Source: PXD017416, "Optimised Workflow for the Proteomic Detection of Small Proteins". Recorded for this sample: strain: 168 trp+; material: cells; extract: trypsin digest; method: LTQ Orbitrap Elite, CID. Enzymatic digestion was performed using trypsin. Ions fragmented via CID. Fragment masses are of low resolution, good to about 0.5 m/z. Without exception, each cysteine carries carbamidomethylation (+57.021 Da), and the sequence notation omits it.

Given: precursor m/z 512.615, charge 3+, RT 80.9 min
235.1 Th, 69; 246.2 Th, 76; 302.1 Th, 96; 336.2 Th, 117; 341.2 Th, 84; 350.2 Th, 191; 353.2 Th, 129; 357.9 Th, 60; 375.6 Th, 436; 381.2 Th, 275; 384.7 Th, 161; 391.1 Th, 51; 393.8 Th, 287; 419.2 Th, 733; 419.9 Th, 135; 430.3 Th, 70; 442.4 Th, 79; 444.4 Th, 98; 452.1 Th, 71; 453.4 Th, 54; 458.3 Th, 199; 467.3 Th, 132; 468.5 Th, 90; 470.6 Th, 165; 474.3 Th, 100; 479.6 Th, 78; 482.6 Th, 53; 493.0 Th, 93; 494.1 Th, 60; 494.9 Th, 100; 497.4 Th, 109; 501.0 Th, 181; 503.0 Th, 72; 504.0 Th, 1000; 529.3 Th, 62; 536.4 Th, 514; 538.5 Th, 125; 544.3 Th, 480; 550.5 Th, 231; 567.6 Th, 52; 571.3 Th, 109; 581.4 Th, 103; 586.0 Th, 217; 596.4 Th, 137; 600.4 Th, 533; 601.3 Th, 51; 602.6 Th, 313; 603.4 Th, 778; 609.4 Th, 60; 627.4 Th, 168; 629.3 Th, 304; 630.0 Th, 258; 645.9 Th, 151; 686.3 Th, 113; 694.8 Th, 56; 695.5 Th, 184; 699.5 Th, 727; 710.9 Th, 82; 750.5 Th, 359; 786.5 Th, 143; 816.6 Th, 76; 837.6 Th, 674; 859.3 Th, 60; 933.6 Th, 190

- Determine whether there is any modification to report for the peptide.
  No modifications to list.

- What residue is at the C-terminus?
  Lysine, symbol K.

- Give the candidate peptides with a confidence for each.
  #1 KTLGEAVSFVEEVK: 0.99

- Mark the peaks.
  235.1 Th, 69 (none); 246.2 Th, 76 (y2); 302.1 Th, 96 (none); 336.2 Th, 117 (none); 341.2 Th, 84 (none); 350.2 Th, 191 (b7^2); 353.2 Th, 129 (none); 357.9 Th, 60 (none); 375.6 Th, 436 (y3); 381.2 Th, 275 (none); 384.7 Th, 161 (none); 391.1 Th, 51 (none); 393.8 Th, 287 (b8^2); 419.2 Th, 733 (y7^2); 419.9 Th, 135 (none); 430.3 Th, 70 (none); 442.4 Th, 79 (none); 444.4 Th, 98 (none); 452.1 Th, 71 (none); 453.4 Th, 54 (none); 458.3 Th, 199 (none); 467.3 Th, 132 (b9^2); 468.5 Th, 90 (none); 470.6 Th, 165 (none); 474.3 Th, 100 (none); 479.6 Th, 78 (none); 482.6 Th, 53 (none); 493.0 Th, 93 (none); 494.1 Th, 60 (none); 494.9 Th, 100 (none); 497.4 Th, 109 (none); 501.0 Th, 181 (none); 503.0 Th, 72 (none); 504.0 Th, 1000 (none); 529.3 Th, 62 (b5); 536.4 Th, 514 (none); 538.5 Th, 125 (none); 544.3 Th, 480 (none); 550.5 Th, 231 (none); 567.6 Th, 52 (none); 571.3 Th, 109 (none); 581.4 Th, 103 (b11^2); 586.0 Th, 217 (none); 596.4 Th, 137 (none); 600.4 Th, 533 (b6); 601.3 Th, 51 (b6 13C); 602.6 Th, 313 (none); 603.4 Th, 778 (y5); 609.4 Th, 60 (none); 627.4 Th, 168 (none); 629.3 Th, 304 (none); 630.0 Th, 258 (none); 645.9 Th, 151 (b12^2); 686.3 Th, 113 (none); 694.8 Th, 56 (none); 695.5 Th, 184 (b13^2 or y13-H2O^2); 699.5 Th, 727 (b7); 710.9 Th, 82 (none); 750.5 Th, 359 (y6); 786.5 Th, 143 (b8); 816.6 Th, 76 (none); 837.6 Th, 674 (y7); 859.3 Th, 60 (none); 933.6 Th, 190 (b9)

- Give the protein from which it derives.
  Triosephosphate isomerase (tpiA, P27876), residues 14 to 27.

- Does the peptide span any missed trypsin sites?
  1, after K1.

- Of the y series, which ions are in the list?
  y2, y3, y5, y6 and y7.

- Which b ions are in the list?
  b5, b6, b7, b8, b9, b11 and b12.